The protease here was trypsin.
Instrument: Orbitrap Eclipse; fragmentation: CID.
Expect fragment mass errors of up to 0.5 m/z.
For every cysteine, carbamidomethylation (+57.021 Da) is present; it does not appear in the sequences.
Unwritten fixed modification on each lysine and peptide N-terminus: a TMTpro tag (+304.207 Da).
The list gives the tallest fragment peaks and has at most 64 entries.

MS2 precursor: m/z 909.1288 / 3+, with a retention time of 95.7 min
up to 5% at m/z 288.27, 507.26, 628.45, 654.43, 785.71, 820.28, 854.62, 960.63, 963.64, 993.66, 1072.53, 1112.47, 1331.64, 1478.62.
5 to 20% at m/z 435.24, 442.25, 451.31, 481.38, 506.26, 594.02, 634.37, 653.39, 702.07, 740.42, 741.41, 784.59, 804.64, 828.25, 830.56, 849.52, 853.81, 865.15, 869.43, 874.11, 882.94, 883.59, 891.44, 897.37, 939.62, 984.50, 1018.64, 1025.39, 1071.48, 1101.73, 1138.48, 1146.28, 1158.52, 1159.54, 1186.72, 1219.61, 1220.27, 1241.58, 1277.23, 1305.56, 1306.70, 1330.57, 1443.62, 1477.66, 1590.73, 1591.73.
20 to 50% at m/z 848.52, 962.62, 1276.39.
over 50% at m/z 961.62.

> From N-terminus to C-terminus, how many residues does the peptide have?
It contains 22 residues.

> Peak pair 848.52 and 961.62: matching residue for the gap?
For a gap of 113.10, the match is leucine or isoleucine (L/I), with residue mass 113.08.

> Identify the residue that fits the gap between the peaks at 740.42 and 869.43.
Observed difference: 129.01. Matching residue: glutamate (E). Residue mass: 129.04.

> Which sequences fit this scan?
{"ETVTILPGASFFSSDESFAM(ox)IR": "confident"}

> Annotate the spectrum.
288.27 is y2; 435.24 is y3; 506.26 is y4; 653.39 is y5; 740.42 is y6; 869.43 is y7; 984.50 is y8; 1071.48 is y9; 1158.52 is y10; 1305.56 is y11; 882.94 is y16²⁺; 939.62 is y17²⁺; 634.37 is b3; 848.52 is b5; 961.62 is b6; 1186.72 is b9; 594.02 is b9²⁺; 784.59 is b12²⁺; 993.66 is b16²⁺; 1146.28 is b19²⁺; 1219.61 is b20²⁺; 1276.39 is b21²⁺; 874.11 is y16-H2O²⁺; 830.56 is b5-H2O; 702.07 is b11-H2O²⁺; 1101.73 is b18-H2O²⁺; 654.43 is y5 M+1; 741.41 is y6 M+1; 849.52 is b5 M+1; 962.62 is b6 M+1; 1072.53 is y9 M+1; 1159.54 is y10 M+1; 1306.70 is y11 M+1

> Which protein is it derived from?
Succinyl-CoA:3-ketoacid coenzyme A transferase 1, mitochondrial (OXCT1, P55809), residues 369 to 390.

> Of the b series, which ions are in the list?
b3, b5, b6, b9, b12, b16, b19, b20 and b21.

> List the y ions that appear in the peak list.
y2, y3, y4, y5, y6, y7, y8, y9, y10, y11, y16 and y17.

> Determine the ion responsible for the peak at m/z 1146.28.
m/z 1146.28 corresponds to b19²⁺, i.e. the first 19 residues (ETVTILPGASFFSSDESFA), charge 2+.